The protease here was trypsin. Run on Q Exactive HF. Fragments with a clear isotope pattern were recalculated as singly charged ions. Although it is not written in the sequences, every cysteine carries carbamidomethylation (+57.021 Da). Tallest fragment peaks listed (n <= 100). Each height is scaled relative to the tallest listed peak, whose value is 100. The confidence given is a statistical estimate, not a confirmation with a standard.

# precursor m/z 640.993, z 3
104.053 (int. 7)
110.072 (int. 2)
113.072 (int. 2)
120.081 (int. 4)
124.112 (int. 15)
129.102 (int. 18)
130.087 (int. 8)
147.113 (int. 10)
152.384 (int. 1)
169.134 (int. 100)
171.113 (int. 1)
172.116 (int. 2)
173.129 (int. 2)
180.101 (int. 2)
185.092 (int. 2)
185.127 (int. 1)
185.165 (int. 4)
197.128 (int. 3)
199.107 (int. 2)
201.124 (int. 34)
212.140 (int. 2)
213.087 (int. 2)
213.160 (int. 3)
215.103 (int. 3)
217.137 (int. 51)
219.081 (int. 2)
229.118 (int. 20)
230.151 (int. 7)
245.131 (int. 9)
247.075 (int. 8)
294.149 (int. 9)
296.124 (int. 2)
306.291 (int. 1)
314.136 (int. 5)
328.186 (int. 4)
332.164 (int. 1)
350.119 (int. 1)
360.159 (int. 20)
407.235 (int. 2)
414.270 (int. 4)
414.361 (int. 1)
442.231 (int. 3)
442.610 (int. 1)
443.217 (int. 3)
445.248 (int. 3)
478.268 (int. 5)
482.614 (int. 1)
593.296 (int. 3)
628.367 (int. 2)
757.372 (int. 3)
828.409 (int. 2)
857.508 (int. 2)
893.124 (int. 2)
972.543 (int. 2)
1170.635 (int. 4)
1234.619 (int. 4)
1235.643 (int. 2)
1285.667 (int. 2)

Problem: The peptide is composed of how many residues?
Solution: Peptide length = 17 residues.

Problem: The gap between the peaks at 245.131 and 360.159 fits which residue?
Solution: The peaks are 115.028 apart, matching aspartate (D) with residue mass 115.027.

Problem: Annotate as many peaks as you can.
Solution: 147.113 = y(1)+ +K, 294.149 = y(2)+ +M[+15.9949], 407.235 = y(3)+ +L, 478.268 = y(4)+ +A, 593.296 = y(5)+ +D, 245.131 = b(2)+ +LM, 360.159 = b(3)+ +D, 129.102 = y(1)-H2O+, 130.087 = y(1)-NH3+, 230.151 = y(2)-CH4SO+, 414.270 = y(4)-CH4SO+, 628.367 = y(6)-CH4SO+, 857.508 = y(8)-CH4SO+, 1170.635 = y(11)-CH4SO+, 1285.667 = y(12)-CH4SO+, 217.137 = a(2)+, 332.164 = a(3)+, 296.124 = DPT-H2O internal, 314.136 = DPT internal, 328.186 = DIV internal, 442.231 = PTDK internal, 104.053 = Imm-M

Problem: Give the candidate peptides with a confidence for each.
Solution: {"LMDIVDPTDKTVDALM[+15.9949]K": "firm, 99%"}

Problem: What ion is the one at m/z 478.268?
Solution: The peak at m/z 478.268 belongs to y(4)+, i.e. the last 4 residues (ALMK), charge 1+.

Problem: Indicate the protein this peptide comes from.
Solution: Small ribosomal subunit protein uS10 (rpsJ, Q0K613), residues 73 to 89.

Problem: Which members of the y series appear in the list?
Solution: y1, y2, y3, y4 and y5.